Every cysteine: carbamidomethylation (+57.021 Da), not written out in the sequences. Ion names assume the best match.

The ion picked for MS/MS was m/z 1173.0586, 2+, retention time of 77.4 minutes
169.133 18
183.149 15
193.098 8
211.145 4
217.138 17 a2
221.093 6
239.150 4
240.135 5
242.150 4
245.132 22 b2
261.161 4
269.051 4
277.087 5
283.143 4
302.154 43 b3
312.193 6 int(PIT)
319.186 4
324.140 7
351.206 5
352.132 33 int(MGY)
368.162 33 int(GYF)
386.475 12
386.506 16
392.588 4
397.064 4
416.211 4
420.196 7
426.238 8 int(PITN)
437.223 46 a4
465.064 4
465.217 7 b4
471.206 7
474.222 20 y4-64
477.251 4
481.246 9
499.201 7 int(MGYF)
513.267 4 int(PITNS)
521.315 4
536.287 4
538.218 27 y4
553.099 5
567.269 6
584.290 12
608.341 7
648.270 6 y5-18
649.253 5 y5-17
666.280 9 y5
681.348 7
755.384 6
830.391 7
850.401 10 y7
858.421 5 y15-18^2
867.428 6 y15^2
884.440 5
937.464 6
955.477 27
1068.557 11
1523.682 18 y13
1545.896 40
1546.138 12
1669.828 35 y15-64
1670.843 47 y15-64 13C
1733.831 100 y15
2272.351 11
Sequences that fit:
- LMGYFPITNSLEEALQKM(+15.99)ED [0.90]
Modifications: oxidation on M18
Chemical formula: C103H161N23O35S2
Monoisotopic mass: 2344.0967 Da
Precursor error: +2.5 ppm
Explained intensity: 60%
Bond coverage: 8 of 19
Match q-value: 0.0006
From protein: Anti-sigma factor antagonist (FUT82_07460, A0A0B7H111)
Protein positions: 93-112
Observed mass: 2344.103 Da
Residues the ladder does not order: L1-M2, P6-I7, T8-E13, A14-L15, K17-D20

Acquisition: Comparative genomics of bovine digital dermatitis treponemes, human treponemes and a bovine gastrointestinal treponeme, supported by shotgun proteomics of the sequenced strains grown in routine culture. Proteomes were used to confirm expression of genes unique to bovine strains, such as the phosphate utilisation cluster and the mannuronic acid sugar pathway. Peptides were generated by digestion with trypsin. The instrument used was Q Exactive.